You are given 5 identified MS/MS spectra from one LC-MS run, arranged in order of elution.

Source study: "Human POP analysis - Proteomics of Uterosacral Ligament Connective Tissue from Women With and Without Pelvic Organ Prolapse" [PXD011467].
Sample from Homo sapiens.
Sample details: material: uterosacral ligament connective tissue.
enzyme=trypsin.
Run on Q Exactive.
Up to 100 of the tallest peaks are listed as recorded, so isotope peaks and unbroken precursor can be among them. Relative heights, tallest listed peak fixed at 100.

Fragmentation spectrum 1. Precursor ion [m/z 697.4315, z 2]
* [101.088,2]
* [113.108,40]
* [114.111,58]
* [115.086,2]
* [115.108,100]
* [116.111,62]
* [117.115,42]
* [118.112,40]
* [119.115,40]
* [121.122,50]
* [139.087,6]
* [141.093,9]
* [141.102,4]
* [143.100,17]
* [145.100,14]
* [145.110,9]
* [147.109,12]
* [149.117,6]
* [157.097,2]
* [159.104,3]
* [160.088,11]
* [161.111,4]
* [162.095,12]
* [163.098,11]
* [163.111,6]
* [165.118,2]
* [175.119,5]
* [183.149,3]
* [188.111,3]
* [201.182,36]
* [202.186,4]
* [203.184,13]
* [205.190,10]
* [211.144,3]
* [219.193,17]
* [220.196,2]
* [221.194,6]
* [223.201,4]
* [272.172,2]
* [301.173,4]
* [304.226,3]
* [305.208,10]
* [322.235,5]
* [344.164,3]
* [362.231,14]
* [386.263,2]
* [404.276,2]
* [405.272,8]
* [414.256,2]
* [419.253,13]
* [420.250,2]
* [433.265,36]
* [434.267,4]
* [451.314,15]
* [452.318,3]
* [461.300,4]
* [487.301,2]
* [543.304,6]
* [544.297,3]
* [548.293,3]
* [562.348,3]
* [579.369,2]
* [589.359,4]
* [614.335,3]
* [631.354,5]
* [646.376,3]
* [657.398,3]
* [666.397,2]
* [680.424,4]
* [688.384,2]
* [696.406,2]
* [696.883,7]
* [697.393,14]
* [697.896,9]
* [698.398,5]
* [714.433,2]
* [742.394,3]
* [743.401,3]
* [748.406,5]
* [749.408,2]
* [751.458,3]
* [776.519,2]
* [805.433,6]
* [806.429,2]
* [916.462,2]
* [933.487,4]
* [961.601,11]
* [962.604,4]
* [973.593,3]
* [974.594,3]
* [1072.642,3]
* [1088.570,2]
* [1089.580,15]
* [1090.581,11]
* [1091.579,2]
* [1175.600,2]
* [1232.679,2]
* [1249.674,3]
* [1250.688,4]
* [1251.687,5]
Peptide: [iTRAQ8plex]-QPLATQK[iTRAQ8plex]
Est. probability: 0.99
PTMs: an iTRAQ 8-plex tag on the N-terminus and an iTRAQ 8-plex tag on K7; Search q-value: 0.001
Peak labels:
| m/z | ion |
|---|---|
| 113.11 | reporter |
| 114.11 | reporter |
| 115.11 | reporter |
| 116.11 | reporter |
| 117.12 | reporter |
| 118.11 | reporter |
| 119.12 | reporter |
| 121.12 | reporter |
| 305.21 | intact tag |
| 405.27 | a1 |
| 433.27 | b1 |
| 434.27 | b1 isotope |
| 451.31 | y1 |
| 452.32 | y1 isotope |
| 562.35 | y2-NH3 |
| 579.37 | y2 |
| 680.42 | y3 |
| 714.43 | b4 |
| 751.46 | y4 |
| 961.60 | y6 |
| 962.60 | y6 isotope |

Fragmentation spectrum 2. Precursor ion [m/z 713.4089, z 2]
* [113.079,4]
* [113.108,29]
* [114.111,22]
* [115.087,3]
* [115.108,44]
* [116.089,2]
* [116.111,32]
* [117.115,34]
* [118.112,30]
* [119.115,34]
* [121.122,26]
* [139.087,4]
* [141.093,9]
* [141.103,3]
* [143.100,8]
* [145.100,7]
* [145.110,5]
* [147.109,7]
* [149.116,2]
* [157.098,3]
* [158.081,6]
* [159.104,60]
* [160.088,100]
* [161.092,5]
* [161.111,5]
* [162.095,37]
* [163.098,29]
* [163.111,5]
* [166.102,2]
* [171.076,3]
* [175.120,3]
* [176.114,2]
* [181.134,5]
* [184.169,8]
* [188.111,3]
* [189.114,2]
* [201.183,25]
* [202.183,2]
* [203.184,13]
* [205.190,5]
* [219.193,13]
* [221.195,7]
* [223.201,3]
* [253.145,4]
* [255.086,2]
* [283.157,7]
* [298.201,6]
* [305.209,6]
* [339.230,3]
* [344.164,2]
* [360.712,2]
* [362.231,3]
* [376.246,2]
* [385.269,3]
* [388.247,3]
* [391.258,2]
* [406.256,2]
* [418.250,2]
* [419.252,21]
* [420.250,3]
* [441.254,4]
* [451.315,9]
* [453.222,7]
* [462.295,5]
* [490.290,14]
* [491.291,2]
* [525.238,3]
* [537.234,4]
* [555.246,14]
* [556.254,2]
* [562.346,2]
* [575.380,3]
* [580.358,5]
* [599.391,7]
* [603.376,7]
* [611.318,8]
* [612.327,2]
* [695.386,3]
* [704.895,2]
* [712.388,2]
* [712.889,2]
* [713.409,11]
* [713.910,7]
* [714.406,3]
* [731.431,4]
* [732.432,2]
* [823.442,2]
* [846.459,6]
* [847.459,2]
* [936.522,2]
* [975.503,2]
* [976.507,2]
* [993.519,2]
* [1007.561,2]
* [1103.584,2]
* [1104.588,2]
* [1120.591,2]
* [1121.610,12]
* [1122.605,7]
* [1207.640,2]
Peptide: [iTRAQ8plex]-NALQDEK[iTRAQ8plex]
Est. probability: 0.99
PTMs: an iTRAQ 8-plex tag on the N-terminus and an iTRAQ 8-plex tag on K7; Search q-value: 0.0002
Peak labels:
| m/z | ion |
|---|---|
| 113.11 | reporter |
| 114.11 | reporter |
| 115.11 | reporter |
| 116.11 | reporter |
| 117.12 | reporter |
| 118.11 | reporter |
| 119.12 | reporter |
| 121.12 | reporter |
| 305.21 | intact tag |
| 391.26 | a1 |
| 419.25 | b1 |
| 451.32 | y1 |
| 462.30 | a2 |
| 490.29 | b2 |
| 491.29 | b2 isotope |
| 562.35 | y2-H2O |
| 575.38 | a3 |
| 580.36 | y2 |
| 603.38 | b3 |
| 695.39 | y3 |
| 704.90 | parent-NH3++ |
| 713.41 | parent++ |
| 713.91 | parent++ isotope |
| 714.41 | parent++ 2nd isotope |
| 731.43 | b4 |
| 732.43 | b4 isotope |
| 823.44 | y4 |
| 846.46 | b5 |
| 847.46 | b5 isotope |
| 936.52 | y5 |
| 975.50 | b6 |
| 976.51 | b6 isotope |
| 1007.56 | y6 |

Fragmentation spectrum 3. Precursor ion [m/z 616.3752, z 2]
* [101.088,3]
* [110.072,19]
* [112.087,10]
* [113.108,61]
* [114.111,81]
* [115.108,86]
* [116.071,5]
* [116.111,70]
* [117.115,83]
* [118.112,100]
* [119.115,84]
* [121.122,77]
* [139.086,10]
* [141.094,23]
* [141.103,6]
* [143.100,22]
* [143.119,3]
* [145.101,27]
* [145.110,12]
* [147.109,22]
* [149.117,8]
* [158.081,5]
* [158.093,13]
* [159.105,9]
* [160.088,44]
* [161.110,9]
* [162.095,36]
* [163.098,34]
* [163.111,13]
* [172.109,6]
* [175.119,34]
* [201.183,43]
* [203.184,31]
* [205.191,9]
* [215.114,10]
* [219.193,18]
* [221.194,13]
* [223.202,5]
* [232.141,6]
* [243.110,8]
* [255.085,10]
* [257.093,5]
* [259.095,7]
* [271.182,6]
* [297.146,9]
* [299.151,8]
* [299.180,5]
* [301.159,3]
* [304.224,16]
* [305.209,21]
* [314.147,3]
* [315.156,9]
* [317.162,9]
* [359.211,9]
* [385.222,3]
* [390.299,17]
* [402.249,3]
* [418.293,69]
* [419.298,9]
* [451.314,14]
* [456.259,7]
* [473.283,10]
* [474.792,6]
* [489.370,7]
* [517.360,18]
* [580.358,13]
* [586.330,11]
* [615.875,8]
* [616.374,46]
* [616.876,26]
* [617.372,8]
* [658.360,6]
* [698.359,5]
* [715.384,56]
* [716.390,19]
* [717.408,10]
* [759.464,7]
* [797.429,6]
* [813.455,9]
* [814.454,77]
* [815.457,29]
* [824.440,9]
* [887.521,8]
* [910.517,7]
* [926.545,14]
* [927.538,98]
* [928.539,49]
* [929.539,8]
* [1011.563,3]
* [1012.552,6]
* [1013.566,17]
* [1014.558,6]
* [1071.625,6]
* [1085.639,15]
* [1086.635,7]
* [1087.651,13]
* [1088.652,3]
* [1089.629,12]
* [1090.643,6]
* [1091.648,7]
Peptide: [iTRAQ8plex]-LVGGQAGLGR
Est. probability: 0.99
PTMs: an iTRAQ 8-plex tag on the N-terminus; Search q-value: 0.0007
Peak labels:
| m/z | ion |
|---|---|
| 112.09 | imm. R-NH3 |
| 113.11 | reporter |
| 114.11 | reporter |
| 115.11 | reporter |
| 116.11 | reporter |
| 117.12 | reporter |
| 118.11 | reporter |
| 119.12 | reporter |
| 121.12 | reporter |
| 158.09 | y1-NH3 |
| 175.12 | y1 |
| 215.11 | y2-NH3 |
| 232.14 | y2 |
| 243.11 | internal-GGQ |
| 314.15 | internal-GGQA |
| 385.22 | y4-NH3 |
| 390.30 | a1 |
| 402.25 | y4 |
| 418.29 | b1 |
| 419.30 | b1 isotope |
| 456.26 | y5-NH3 |
| 473.28 | y5 |
| 489.37 | a2 |
| 517.36 | b2 |
| 616.37 | parent++ |
| 616.88 | parent++ isotope |
| 617.37 | parent++ 2nd isotope |
| 658.36 | y7 |
| 698.36 | y8-NH3 |
| 715.38 | y8 |
| 716.39 | y8 isotope |
| 759.46 | b5 |
| 797.43 | y9-NH3 |
| 814.45 | y9 |
| 815.46 | y9 isotope |
| 887.52 | b7 |

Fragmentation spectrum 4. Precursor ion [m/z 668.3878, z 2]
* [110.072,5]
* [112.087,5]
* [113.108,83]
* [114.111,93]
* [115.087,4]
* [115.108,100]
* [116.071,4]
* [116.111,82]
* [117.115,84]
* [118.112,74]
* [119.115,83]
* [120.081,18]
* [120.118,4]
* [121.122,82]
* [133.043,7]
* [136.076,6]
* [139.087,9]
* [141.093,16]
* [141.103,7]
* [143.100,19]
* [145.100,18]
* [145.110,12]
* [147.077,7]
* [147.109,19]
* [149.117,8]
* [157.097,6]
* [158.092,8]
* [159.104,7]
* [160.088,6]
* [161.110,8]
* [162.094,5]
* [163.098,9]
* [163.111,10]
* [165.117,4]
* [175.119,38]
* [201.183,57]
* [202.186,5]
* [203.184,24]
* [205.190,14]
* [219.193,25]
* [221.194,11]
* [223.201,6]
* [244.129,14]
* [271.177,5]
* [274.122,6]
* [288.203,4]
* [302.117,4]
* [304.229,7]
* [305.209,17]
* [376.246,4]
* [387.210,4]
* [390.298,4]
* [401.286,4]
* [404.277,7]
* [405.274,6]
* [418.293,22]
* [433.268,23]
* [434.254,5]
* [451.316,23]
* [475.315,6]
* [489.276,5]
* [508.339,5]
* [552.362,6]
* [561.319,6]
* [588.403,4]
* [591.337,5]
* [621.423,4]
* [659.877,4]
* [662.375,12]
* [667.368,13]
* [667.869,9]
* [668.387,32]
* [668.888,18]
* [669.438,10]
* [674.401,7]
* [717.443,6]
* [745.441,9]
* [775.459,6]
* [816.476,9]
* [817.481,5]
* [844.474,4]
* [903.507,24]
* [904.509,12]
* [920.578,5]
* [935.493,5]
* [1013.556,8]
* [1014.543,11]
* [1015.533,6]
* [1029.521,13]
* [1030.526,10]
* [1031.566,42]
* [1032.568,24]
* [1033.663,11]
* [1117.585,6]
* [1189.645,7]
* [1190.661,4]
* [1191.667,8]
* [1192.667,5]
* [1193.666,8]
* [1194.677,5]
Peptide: [iTRAQ8plex]-QSAALC[Carbamidomethyl]LLR
Est. probability: 0.99
PTMs: an iTRAQ 8-plex tag on the N-terminus and carbamidomethylation on C6; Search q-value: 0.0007
Peak labels:
| m/z | ion |
|---|---|
| 112.09 | imm. R-NH3 |
| 113.11 | reporter |
| 114.11 | reporter |
| 115.11 | reporter |
| 116.11 | reporter |
| 117.12 | reporter |
| 118.11 | reporter |
| 119.12 | reporter |
| 120.12 | reporter |
| 121.12 | reporter |
| 133.04 | imm. C(cam) |
| 158.09 | y1-NH3 |
| 175.12 | y1 |
| 271.18 | y2-NH3 |
| 288.20 | y2 |
| 401.29 | y3 |
| 405.27 | a1 |
| 433.27 | b1 |
| 561.32 | y4 |
| 591.34 | b3 |
| 659.88 | parent-NH3++ |
| 662.38 | b4 |
| 668.39 | parent++ |
| 668.89 | parent++ isotope |
| 674.40 | y5 |
| 745.44 | y6 |
| 775.46 | b5 |
| 816.48 | y7 |
| 817.48 | y7 isotope |
| 903.51 | y8 |
| 904.51 | y8 isotope |
| 935.49 | b6 |

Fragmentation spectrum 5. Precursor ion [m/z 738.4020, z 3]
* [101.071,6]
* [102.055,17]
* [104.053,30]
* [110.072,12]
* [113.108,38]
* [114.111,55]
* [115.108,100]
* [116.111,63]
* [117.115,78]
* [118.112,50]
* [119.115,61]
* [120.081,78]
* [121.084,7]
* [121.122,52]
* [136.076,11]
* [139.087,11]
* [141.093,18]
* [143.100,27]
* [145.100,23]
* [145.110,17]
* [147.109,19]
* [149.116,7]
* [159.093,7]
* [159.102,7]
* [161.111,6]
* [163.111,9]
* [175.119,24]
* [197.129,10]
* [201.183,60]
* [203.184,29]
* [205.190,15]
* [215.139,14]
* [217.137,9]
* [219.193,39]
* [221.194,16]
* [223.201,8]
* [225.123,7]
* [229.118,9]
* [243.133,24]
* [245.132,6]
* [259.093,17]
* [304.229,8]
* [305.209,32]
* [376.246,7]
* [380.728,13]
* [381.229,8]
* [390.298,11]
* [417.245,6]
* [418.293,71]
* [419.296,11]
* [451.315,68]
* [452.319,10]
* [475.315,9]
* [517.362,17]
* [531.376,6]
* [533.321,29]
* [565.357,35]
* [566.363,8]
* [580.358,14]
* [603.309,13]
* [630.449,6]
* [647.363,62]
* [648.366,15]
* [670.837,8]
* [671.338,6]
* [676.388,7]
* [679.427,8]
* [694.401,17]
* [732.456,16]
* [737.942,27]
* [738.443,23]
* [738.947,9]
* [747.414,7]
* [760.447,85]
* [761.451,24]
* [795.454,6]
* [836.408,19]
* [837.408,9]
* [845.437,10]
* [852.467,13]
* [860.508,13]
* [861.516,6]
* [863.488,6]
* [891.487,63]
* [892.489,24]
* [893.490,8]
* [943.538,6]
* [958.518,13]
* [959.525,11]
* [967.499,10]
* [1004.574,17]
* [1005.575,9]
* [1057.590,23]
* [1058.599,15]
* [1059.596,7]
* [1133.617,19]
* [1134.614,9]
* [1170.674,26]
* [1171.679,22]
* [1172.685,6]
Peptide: [iTRAQ8plex]-LDNLMLELDGTENK[iTRAQ8plex]
Est. probability: 0.99
PTMs: an iTRAQ 8-plex tag on the N-terminus and an iTRAQ 8-plex tag on K14; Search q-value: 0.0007
Peak labels:
| m/z | ion |
|---|---|
| 102.06 | imm. E |
| 104.05 | imm. M |
| 113.11 | reporter |
| 114.11 | reporter |
| 115.11 | reporter |
| 116.11 | reporter |
| 117.12 | reporter |
| 118.11 | reporter |
| 119.12 | reporter |
| 121.12 | reporter |
| 305.21 | intact tag |
| 390.30 | a1 |
| 418.29 | b1 |
| 419.30 | b1 isotope |
| 451.32 | y1 |
| 452.32 | y1 isotope |
| 533.32 | b2 |
| 565.36 | y2 |
| 566.36 | y2 isotope |
| 647.36 | b3 |
| 648.37 | b3 isotope |
| 676.39 | y3-H2O |
| 694.40 | y3 |
| 732.46 | a4 |
| 760.45 | b4 |
| 761.45 | b4 isotope |
| 795.45 | y4 |
| 852.47 | y5 |
| 863.49 | a5 |
| 891.49 | b5 |
| 892.49 | b5 isotope |
| 893.49 | b5 2nd isotope |
| 967.50 | y6 |
| 1004.57 | b6 |
| 1005.58 | b6 isotope |
| 1133.62 | b7 |
| 1134.61 | b7 isotope |
Likely interfering peptide: [iTRAQ8plex]-LVILEGELER/2 at m/z 737.94, with y1 175.12, y3 417.25, b2 517.36, y5 603.31, b3 630.45, y7 845.44, y8 958.52, y9 1057.59